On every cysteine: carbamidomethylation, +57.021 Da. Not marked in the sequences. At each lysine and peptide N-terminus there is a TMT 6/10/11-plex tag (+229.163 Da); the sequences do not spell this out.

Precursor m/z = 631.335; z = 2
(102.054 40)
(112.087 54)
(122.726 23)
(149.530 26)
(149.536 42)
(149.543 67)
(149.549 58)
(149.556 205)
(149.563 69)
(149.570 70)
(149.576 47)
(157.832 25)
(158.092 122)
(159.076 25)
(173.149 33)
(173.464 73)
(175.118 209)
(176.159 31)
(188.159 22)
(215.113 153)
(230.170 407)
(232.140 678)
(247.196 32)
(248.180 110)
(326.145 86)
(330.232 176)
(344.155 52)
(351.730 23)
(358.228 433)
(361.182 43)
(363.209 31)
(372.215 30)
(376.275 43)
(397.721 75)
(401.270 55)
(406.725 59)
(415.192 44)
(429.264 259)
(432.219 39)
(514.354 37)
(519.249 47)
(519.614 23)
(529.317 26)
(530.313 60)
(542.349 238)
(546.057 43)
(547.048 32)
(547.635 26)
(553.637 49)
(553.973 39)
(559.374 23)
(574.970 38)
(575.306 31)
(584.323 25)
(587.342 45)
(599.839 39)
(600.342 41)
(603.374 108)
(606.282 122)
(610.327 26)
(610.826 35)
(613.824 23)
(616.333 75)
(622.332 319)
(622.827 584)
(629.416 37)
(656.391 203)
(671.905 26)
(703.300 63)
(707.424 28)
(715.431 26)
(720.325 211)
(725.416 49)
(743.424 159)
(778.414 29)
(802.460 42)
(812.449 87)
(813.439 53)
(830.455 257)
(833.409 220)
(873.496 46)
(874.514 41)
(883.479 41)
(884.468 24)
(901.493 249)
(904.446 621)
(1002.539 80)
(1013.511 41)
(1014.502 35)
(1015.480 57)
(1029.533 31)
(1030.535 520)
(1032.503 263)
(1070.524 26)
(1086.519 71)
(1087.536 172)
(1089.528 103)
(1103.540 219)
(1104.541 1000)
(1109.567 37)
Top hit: QALNSSAEGR [very high, 99%]
Molecular formula: C48[13C]4H89N16[15N]O19
Calculated monoisotopic mass: 1260.6625 Da
Cleavages seen: 9 of 9
Organism: Chaetomium thermophilum
Observed mass: 1260.655 Da
Explained peaks: 175.118 is y1, 232.140 is y2, 361.182 is y3, 432.219 is y4, 519.249 is y5, 606.282 is y6, 720.325 is y7, 833.409 is y8, 904.446 is y9, 358.228 is b1, 429.264 is b2, 542.349 is b3, 656.391 is b4, 743.424 is b5, 830.455 is b6, 901.493 is b7, 1030.535 is b8, 158.092 is y1-17, 215.113 is y2-17, 344.155 is y3-17, 415.192 is y4-17, 703.300 is y7-17, 725.416 is b5-18, 812.449 is b6-18, 883.479 is b7-18, 884.468 is b7-17, 1013.511 is b8-17, 1070.524 is b9-17, 330.232 is a1, 401.270 is a2, 514.354 is a3, 715.431 is a5, 802.460 is a6, 873.496 is a7, 1002.539 is a8, 622.332 is p-18^2, 622.827 is p-17^2, 159.076 is int SA, 102.054 is Imm-E, 112.087 is Imm-R-17, 230.170 is intact tag

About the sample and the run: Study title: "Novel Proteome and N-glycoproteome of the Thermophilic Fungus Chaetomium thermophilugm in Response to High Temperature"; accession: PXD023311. The sample was taken from Thermochaetoides thermophila. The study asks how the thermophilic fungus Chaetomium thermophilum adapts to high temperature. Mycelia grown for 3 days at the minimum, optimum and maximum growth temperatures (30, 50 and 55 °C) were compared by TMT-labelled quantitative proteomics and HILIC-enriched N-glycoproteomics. Sample details: strain: CGMCC 3.17990; material: mycelium; medium: CCM medium; time: 3 days growth; temperature: 30, 50 and 55 °C mixed in one TMT set; fraction: 12. The protease used was trypsin. Acquired on Q Exactive Plus with HCD.